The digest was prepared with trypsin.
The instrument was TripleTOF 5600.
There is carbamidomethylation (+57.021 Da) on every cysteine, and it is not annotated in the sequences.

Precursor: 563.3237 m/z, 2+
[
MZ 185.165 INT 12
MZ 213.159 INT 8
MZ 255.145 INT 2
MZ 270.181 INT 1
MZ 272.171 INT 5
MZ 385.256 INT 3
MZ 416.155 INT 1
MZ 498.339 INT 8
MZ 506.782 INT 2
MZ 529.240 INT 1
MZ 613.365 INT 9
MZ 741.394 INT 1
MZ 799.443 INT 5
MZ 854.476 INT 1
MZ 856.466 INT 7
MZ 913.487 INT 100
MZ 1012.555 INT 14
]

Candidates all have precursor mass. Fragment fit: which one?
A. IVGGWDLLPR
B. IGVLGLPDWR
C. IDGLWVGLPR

Answer A: IVGGWDLLPR. Per candidate, the matched b and y ions number 13 for A, 4 for B and 6 for C.

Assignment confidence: very strong
What each peak is: y8 (913.49), y9 (1012.56), a2 (185.17), y5 (613.37), y4 (498.34), b2 (213.16), y7 (856.47), y6 (799.44), y2 (272.17), y3 (385.26), y9(2+) (506.78), y2-NH3 (255.15), int GGWD (416.16), b7 (741.39), b3 (270.18), b8 (854.48)